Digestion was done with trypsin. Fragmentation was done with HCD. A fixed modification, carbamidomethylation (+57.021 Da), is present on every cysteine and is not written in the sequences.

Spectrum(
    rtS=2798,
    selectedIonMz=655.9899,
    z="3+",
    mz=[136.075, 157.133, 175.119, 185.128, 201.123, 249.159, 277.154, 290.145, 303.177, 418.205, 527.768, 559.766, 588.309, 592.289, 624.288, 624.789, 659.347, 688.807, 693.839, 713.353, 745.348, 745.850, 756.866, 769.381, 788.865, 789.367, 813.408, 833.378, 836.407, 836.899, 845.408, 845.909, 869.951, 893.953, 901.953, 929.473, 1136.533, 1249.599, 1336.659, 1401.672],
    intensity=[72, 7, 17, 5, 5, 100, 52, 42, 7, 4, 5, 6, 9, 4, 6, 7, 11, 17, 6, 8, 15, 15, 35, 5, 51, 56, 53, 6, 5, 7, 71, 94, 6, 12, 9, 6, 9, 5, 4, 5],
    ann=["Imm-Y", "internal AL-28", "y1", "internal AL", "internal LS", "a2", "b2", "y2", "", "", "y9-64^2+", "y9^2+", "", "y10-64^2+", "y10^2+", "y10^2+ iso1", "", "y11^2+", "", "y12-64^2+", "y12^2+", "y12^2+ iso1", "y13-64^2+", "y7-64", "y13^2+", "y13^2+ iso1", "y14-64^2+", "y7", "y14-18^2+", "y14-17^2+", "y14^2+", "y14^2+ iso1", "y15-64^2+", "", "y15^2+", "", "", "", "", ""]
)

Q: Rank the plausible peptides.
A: YLLSLEEERPALM(ox)DDR
Posterior probability: 99%

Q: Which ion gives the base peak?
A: m/z: 249.159 | Ion: a2 | Description: the first 2 residues (YL), charge 1+, minus CO

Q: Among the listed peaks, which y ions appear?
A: y1, y2, y7, y9, y10, y11, y12, y13, y14 and y15.

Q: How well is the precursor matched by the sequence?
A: The computed m/z is 655.9911; the error is therefore -1.8 ppm.

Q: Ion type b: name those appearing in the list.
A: b2.